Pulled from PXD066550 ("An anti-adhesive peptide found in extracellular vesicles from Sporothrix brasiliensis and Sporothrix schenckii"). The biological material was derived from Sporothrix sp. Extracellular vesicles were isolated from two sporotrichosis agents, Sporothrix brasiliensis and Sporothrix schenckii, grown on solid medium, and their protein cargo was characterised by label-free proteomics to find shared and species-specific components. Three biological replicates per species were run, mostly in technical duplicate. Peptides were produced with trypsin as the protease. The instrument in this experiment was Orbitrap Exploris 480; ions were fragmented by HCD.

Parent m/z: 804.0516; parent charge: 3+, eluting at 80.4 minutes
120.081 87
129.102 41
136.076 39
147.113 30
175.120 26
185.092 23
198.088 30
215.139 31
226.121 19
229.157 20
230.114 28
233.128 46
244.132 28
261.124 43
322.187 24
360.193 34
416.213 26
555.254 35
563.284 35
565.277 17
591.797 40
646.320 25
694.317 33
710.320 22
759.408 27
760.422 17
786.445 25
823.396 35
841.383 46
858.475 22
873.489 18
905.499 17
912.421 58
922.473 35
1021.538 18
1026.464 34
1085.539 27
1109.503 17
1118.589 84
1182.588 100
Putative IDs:
1. ALHQDEFANTTPYVIM(ox)FGPDK - 99%
Mods: oxidation on M16
Formula: C109H160N26O34S
Monoisotopic mass: 2409.1311 Da
Backbone bonds with an ion: 14 of 20
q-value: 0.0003
Neutral mass: 2409.133 Da
Order taken from the database: A1-H3, Q4-D5, G18-D20
Fragment matches:
- 1182.588: y10
- 120.081: imm F
- 1118.589: y10-CH4SO
- 912.421: b8
- 841.383: b7
- 233.128: internal PY-CO
- 261.124: internal PY
- 129.102: y1-H2O
- 591.797: y10^2
- 136.076: imm Y
- 823.396: y7
- 922.473: y8
- 555.254: b10-H2O^2
- 563.284: y5
- 360.193: internal PYV
- 1026.464: b9
- 694.317: b6
- 147.113: y1
- 244.132: y2-H2O
- 759.408: y7-CH4SO
- 1085.539: y9
- 416.213: y4
- 646.320: y6-CH4SO
- 322.187: b3
- 858.475: y8-CH4SO
- 710.320: y6
- 1021.538: y9-CH4SO
- 1109.503: b10-H2O
- 565.277: b5